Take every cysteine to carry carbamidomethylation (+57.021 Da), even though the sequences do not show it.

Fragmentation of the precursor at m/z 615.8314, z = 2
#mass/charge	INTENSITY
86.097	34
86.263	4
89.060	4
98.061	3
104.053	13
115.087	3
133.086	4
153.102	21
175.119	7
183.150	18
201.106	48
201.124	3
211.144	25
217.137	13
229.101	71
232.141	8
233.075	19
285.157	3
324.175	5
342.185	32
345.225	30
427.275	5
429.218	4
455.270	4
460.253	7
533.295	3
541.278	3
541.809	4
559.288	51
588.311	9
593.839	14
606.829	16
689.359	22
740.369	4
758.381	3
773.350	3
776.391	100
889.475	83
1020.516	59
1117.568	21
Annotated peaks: 175.119 = y1; 232.141 = y2; 345.225 = y3; 460.253 = y4; 588.311 = y5; 689.359 = y6; 776.391 = y7; 889.475 = y8; 1020.516 = y9; 1117.568 = y10; 559.288 = y10 2+; 211.144 = b2; 342.185 = b3; 455.270 = b4; 758.381 = y7-H2O; 324.175 = b3-H2O; 183.150 = a2; 427.275 = a4; 606.829 = parent-H2O 2+; 201.106 = PM-CO internal; 201.124 = IS internal; 229.101 = PM internal; 429.218 = PMIS internal; 86.097 = immonium L/I; 104.053 = immonium M
Top hit: IPMISTQDIGR (prob. 99%)
Modifications: none | Share of listed intensity explained: 87% | Backbone bonds with an ion: 10 of 10 | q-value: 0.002 | Protein's organism: Candidatus Nitrospira | Residues whose order the peaks leave open: none

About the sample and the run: Sample organism: Candidatus Nitrospira inopinata. Enzymatic digestion was performed using trypsin. Acquired on Q Exactive HF with HCD.